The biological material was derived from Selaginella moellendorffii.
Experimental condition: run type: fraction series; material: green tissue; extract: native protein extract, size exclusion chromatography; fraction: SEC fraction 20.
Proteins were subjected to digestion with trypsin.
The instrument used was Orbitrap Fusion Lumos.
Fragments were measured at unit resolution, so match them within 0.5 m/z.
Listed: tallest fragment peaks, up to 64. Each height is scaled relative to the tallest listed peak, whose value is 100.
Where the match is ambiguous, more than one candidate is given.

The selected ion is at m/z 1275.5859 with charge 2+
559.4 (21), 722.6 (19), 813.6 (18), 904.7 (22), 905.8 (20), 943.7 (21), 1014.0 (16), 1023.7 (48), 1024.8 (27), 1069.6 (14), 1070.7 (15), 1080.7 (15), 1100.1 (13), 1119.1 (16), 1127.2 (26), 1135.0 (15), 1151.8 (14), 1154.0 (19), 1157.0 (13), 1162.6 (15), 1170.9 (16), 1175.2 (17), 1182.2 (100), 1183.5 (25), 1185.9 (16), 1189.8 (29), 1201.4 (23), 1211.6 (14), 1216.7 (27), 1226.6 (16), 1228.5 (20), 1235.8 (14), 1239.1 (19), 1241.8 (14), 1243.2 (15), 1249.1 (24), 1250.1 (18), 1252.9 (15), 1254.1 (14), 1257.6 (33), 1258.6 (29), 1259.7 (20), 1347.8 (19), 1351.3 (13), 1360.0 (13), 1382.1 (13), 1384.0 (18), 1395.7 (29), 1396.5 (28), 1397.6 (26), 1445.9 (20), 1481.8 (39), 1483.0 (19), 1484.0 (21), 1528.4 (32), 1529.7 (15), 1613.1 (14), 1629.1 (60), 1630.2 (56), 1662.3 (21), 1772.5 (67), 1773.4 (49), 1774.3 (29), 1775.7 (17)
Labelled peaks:
813.6 → y(7)
1023.7 → y(9) +PI
1151.8 → y(10) +Q
1481.8 → y(13) +TND
1629.1 → y(14) +F
559.4 → b(5)
722.6 → b(6) +Y
1069.6 → b(9) +SIF
1170.9 → b(10) +T
904.7 → b(8)-H2O
1024.8 → y(9)+i
1630.2 → y(14)+i
Call: [-17.0265]-QGLNYYSIFTNDQPIESYMAGR
Confidence in the match: 90%
Modifications: cyclisation to pyroglutamate on the N-terminus
Formula: C114H164N28O37S
Calculated mass: 2549.1533 Da
Precursor error: +1.6 ppm
Bond coverage: 8 of 21
Source protein: Cupin type-1 domain-containing protein (SELMODRAFT_159799, D8SZZ4)
Residues: 339-360